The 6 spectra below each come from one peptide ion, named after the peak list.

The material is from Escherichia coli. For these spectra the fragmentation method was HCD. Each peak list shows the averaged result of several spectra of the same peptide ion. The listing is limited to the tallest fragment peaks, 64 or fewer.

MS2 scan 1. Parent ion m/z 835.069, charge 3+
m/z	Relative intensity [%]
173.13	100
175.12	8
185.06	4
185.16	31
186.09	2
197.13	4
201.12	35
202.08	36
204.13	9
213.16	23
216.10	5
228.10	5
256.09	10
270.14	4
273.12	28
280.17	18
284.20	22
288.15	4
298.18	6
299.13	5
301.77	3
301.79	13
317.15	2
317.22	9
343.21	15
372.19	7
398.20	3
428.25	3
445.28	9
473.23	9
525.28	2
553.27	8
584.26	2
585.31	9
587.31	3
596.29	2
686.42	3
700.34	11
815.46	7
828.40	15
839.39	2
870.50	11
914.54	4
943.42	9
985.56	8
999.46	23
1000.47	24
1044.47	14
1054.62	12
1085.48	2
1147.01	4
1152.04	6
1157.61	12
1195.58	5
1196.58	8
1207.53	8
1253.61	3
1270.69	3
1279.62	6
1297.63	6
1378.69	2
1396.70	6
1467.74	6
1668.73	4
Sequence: SISSAC[+57.0215]ATSAHC[+57.0215]IGN[+0.9840]AVEQIQLGK
Conf.: 90%
Not ruled out: none close
Monoisotopic mass: 2502.1843 Da
Protein's organism: Escherichia coli
Order not shown by the fragments: S1-I2, S4-C12, G14-N15, Q19-I20, G23-K24
What each peak is: 173.13 -> a2, 201.12 -> b2, 1157.61 -> y11, 445.28 -> y4, 317.22 -> y3, 204.13 -> y2, 985.56 -> y9, 815.46 -> y7, 1152.04 -> y22 2+, 270.14 -> b3-H2O, 288.15 -> b3, 914.54 -> y8, 428.25 -> y4-NH3, 1270.69 -> y12, 686.42 -> y6, 1085.48 -> b21-NH3 2+

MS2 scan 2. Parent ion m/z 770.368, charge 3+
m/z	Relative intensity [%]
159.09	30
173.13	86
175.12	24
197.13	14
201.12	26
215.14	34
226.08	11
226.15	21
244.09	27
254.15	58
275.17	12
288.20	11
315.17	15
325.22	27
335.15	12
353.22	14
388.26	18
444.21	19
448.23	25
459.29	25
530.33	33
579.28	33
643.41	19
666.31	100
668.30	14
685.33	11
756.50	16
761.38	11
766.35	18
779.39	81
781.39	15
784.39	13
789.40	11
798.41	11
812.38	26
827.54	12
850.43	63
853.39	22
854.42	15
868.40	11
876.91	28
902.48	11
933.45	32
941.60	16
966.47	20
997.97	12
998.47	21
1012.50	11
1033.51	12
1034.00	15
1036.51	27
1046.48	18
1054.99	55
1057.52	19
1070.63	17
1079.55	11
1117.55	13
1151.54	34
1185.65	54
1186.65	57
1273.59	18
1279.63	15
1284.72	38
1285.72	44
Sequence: SINELESEQKDWALSMLC[+57.0215]R
Conf.: 99%
Not ruled out: none close
Monoisotopic mass: 2308.0828 Da
Order not shown by the fragments: S1-I2, S7-Q9
What each peak is: 666.31 -> y5, 173.13 -> a2, 779.39 -> y6, 850.43 -> y7, 1054.99 -> y17 2+, 1151.54 -> y9, 579.28 -> y4, 933.45 -> y15 2+, 159.09 -> imm W, 876.91 -> y14 2+, 244.09 -> int(NE), 1036.51 -> y8, 201.12 -> b2, 812.38 -> y13 2+, 448.23 -> y3, 175.12 -> y1, 998.47 -> y16 2+ iso1, 444.21 -> b4, 1046.48 -> y17-NH3 2+, 1273.59 -> b11, 1279.63 -> y10, 315.17 -> b3, 335.15 -> y2, 997.97 -> y16 2+, 868.40 -> y14-NH3 2+, 761.38 -> y6-H2O, 226.08 -> int(NE-H2O)

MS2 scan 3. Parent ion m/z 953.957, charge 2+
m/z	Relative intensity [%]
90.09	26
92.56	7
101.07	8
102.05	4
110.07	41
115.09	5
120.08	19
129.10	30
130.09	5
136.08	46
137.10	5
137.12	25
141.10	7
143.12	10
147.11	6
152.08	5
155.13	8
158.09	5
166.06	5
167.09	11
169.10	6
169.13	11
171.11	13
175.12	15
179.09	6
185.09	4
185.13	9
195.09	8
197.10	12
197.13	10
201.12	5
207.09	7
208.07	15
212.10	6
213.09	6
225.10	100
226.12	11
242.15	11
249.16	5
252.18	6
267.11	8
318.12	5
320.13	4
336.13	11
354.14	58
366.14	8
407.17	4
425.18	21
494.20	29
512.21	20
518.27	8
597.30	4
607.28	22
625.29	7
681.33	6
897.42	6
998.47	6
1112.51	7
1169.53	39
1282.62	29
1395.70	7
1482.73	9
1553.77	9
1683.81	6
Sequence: SHEASIIGNTCLYGATGGR
Conf.: 99%
Not ruled out: none close
Monoisotopic mass: 1905.9003 Da
Protein's organism: Escherichia coli
Order not shown by the fragments: S1-H2, C11-L12, G14-G18
What each peak is: 225.10 -> b2, 354.14 -> b3, 136.08 -> imm Y, 110.07 -> imm H, 1169.53 -> y12, 494.20 -> b5-H2O, 1282.62 -> y13, 607.28 -> b6-H2O, 425.18 -> b4, 512.21 -> b5, 175.12 -> y1, 171.11 -> int(IG), 197.10 -> a2, 336.13 -> b3-H2O, 143.12 -> int(IG-CO), 1482.73 -> y15, 1553.77 -> y16, 518.27 -> y6, 267.11 -> int(HE), 1395.70 -> y14, 1112.51 -> y11, 625.29 -> b6, 207.09 -> b2-H2O, 998.47 -> y10, 681.33 -> y7, 897.42 -> y9, 158.09 -> y1-NH3, 201.12 -> int(SI), 407.17 -> b4-H2O, 597.30 -> a6, 102.05 -> imm E

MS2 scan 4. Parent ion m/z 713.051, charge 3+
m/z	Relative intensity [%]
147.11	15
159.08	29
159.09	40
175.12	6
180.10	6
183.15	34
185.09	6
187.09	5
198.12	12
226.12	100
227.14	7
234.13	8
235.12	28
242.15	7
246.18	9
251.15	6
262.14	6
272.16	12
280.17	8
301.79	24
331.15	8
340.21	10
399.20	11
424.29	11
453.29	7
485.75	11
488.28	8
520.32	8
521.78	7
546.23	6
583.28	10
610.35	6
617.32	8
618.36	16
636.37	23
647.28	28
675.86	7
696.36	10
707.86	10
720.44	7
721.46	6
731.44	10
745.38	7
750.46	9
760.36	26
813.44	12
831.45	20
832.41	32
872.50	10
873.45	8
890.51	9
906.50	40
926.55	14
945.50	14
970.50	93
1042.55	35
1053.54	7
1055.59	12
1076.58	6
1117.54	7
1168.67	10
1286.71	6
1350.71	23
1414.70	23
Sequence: SALPQILPSLM[+15.9949]PLITM[+15.9949]HDK
Conf.: 99%
Not ruled out: none close
Monoisotopic mass: 2136.1323 Da
Order not shown by the fragments: S1-A2, P4-I6, P8-L10
What each peak is: 970.50 -> y8, 906.50 -> y8-CH4SO, 159.08 -> b2, 647.28 -> y5, 760.36 -> y6, 1350.71 -> y12-CH4SO, 636.37 -> int(PQILPS), 1414.70 -> y12, 147.11 -> y1, 272.16 -> b3, 399.20 -> y3, 485.75 -> y8 2+, 696.36 -> y6-CH4SO, 583.28 -> y5-CH4SO, 707.86 -> y12 2+, 873.45 -> y7, 1117.54 -> y9, 1053.54 -> y9-CH4SO, 675.86 -> y12-CH4SO 2+, 546.23 -> y4, 262.14 -> y2, 610.35 -> b6

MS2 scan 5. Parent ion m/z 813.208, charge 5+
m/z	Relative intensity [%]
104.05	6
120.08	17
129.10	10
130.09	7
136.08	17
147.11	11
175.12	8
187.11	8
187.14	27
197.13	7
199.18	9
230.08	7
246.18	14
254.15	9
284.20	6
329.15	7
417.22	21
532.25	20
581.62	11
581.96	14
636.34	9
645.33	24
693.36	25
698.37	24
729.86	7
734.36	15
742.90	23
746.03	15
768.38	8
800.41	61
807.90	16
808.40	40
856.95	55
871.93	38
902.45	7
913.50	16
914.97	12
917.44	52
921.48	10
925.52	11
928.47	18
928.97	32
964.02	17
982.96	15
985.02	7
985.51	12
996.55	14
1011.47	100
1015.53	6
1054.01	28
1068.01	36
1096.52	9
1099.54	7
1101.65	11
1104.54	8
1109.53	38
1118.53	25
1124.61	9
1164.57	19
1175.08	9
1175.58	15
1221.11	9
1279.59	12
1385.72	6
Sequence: SDTQRELEETIRPYDMGITLLDVN[+0.9840]FQAARPPEEVK
Conf.: 90%
Not ruled out: none close
Monoisotopic mass: 4061.0052 Da
Protein's organism: Escherichia coli
Order not shown by the fragments: S1-R12, P13-D15, L21-N24, A28-R29, P30-E33
What each peak is: 1011.47 -> b17 2+, 917.44 -> b15 2+, 1109.53 -> b19-H2O 2+, 1068.01 -> b18 2+, 1118.53 -> b19 2+, 698.37 -> y6, 417.22 -> int(RPY), 532.25 -> int(RPYD), 120.08 -> imm F, 136.08 -> imm Y, 1175.58 -> b20 2+ iso1, 746.03 -> b19 3+, 982.96 -> b16 2+, 996.55 -> y9, 246.18 -> y2, 147.11 -> y1, 925.52 -> y8, 129.10 -> y1-H2O, 1175.08 -> b20 2+, 1124.61 -> y10, 636.34 -> y11 2+, 729.86 -> b12 2+, 130.09 -> y1-NH3, 104.05 -> imm M

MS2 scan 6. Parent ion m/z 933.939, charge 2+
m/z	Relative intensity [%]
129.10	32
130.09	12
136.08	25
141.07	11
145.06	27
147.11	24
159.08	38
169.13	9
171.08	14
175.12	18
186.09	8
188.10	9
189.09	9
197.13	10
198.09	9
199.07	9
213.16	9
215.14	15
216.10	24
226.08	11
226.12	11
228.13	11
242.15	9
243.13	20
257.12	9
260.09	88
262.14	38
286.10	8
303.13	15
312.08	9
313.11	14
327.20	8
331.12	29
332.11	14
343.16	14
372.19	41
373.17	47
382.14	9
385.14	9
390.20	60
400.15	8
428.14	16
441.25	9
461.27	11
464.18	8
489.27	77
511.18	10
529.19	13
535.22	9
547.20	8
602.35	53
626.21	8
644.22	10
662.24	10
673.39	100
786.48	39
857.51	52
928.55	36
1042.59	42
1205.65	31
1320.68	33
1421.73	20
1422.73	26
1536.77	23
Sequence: SGDAN[+0.9840]TDYNAAIALVQDK
Conf.: 99%
Not ruled out: none close
Monoisotopic mass: 1865.8643 Da
Order not shown by the fragments: S1-G2
What each peak is: 673.39 -> y6, 260.09 -> b3, 489.27 -> y4, 390.20 -> y3, 602.35 -> y5, 857.51 -> y8, 373.17 -> y3-NH3, 1042.59 -> y10, 372.19 -> y3-H2O, 786.48 -> y7, 262.14 -> y2, 928.55 -> y9, 1320.68 -> y12, 129.10 -> y1-H2O, 1205.65 -> y11, 331.12 -> b4, 145.06 -> b2, 1422.73 -> y13 iso1, 136.08 -> imm Y, 147.11 -> y1, 1536.77 -> y14, 1421.73 -> y13, 428.14 -> b5-H2O, 303.13 -> a4, 343.16 -> int(VQD), 332.11 -> int(N[+0.9840]TD), 313.11 -> b4-H2O, 529.19 -> b6-H2O, 130.09 -> y1-NH3, 228.13 -> int(VQ), 644.22 -> b7-H2O, 213.16 -> int(LV), 257.12 -> int(NAA), 547.20 -> b6, 186.09 -> int(NA), 327.20 -> int(AAIA), 464.18 -> int(DYNA)